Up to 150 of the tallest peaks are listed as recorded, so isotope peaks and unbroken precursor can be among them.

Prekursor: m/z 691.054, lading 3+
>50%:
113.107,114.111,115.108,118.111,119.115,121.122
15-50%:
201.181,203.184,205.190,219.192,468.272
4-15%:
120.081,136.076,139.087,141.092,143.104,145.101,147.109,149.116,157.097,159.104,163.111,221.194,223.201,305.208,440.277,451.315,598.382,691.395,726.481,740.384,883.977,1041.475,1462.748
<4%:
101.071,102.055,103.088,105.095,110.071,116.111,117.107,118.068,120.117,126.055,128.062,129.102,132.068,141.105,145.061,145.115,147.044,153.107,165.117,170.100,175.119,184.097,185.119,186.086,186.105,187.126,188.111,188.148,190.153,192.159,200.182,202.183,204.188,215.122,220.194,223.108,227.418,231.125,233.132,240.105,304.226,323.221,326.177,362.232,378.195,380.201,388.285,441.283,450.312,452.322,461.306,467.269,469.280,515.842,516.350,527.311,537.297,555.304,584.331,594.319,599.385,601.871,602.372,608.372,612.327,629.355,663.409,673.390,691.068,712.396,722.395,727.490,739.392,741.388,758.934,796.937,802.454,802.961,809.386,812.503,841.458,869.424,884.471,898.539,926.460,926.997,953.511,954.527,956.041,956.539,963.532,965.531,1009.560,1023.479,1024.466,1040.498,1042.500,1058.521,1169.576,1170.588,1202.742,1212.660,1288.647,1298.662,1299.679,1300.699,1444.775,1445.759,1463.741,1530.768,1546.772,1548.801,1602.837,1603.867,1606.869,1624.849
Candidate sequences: {"(+304.21)-YSGQEGDK(+304.21)FK(+304.21)": "near certain"}
Elemental formula: C72[13C]21H147N22[15N]3O27 | Matched intensity: 65% | Cleavages seen: 9 of 9 | Order not shown by the fragments: none
Peaks accounted for:
ion	m/z
immonium Q	101.07
immonium E	102.06
tag reporter	113.11
tag reporter	114.11
tag reporter	115.11
tag reporter	116.11
tag reporter	117.11
tag reporter	118.11
tag reporter	119.12
tag reporter	120.12
tag reporter	121.12
immonium Y	136.08
cleaved tag	305.21
a1	440.28
a1 isotope	441.28
y1	451.32
y1 isotope	452.32
b1	468.27
y3 2+	515.84
a2	527.31
b2-H2O	537.30
b2	555.30
a3	584.33
b3-H2O	594.32
y2	598.38
y2 isotope	599.39
y5 2+	601.87
y5 2+ isotope	602.37
b3	612.33
b4	740.38
b4 isotope	741.39
y8 2+	758.93
y9 2+	802.45
y9 2+ isotope	802.96
b5	869.42
b6	926.46
b7-H2O	1023.48
b7	1041.48
y5	1202.74
b9-H2O	1602.84
y9	1603.87

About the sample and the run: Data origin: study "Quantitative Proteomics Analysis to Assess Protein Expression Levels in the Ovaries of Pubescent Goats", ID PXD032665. In terms of species, the sample is from Capra hircus. The sample: strain: Anhui white goat; material: ovary; itraq mix: prepubertal and pubertal ovaries. The digestion used trypsin. The instrument used was Q Exactive HF.